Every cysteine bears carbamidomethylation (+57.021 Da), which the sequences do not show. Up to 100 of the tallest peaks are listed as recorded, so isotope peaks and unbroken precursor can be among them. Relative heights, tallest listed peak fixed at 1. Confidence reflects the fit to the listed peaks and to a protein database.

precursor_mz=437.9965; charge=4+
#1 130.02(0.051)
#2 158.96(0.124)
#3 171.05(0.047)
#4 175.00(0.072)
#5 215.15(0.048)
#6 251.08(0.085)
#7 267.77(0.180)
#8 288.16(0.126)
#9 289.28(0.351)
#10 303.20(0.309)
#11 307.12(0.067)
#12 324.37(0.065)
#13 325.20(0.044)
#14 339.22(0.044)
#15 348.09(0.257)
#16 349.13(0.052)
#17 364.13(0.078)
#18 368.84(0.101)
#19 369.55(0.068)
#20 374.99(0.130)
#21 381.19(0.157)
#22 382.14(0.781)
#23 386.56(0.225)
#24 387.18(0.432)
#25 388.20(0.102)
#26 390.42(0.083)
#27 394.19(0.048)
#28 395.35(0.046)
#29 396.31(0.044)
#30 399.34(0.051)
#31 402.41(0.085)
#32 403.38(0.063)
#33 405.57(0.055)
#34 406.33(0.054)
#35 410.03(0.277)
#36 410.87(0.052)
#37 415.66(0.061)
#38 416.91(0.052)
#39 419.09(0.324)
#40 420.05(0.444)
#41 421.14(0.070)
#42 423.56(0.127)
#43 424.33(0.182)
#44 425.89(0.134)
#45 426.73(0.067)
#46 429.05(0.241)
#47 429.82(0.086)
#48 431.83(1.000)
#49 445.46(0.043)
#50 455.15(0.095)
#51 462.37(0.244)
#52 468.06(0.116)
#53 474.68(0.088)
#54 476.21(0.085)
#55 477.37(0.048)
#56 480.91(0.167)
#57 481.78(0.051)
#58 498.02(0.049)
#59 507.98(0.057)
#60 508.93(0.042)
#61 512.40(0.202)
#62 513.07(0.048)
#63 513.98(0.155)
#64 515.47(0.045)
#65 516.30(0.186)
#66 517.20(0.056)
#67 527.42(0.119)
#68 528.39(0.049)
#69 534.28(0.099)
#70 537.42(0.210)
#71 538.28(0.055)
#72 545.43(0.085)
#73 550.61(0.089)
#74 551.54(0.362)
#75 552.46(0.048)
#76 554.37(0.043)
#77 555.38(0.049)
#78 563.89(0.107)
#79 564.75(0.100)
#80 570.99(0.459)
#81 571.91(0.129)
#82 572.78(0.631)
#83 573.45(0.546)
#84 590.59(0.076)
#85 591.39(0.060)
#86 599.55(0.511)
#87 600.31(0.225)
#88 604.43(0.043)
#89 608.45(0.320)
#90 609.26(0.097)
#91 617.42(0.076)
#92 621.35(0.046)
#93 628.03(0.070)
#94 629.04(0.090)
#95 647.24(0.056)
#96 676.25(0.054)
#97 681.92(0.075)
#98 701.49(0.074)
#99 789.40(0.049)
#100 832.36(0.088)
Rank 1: PLHWAAIKGQMEVIR
Confidence: secure, 99%
Chemical formula: C80H129N23O19S
Mass error: +0.8 ppm
Matched intensity: 33%
Bond coverage: 11 of 14
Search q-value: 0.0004
Measured neutral mass: 1747.957 Da
Assigned peaks:
imm. W: 158.96
y1: 175.00
b4++: 267.77
y2: 288.16
b5++: 303.20
b3: 348.09
y10+++: 382.14
y3: 387.18
y3 isotope: 388.20
y12+++: 468.06
y8++: 480.91
y4: 516.30
y4 isotope: 517.20
b4: 534.28
y9++: 537.42
y14+++ or b10++: 551.54
y10++: 572.78
y11++: 608.45
y5: 647.24
b6: 676.25
y12++: 701.49
b7: 789.40
y7: 832.36

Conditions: The sample: run type: standard; material: synthetic tryptic peptide pool. The measurements used Orbitrap Fusion ETD as the mass spectrometer and CID for fragmentation. The fragment scans are low resolution (about ±0.5 m/z). Source: synthetic peptides.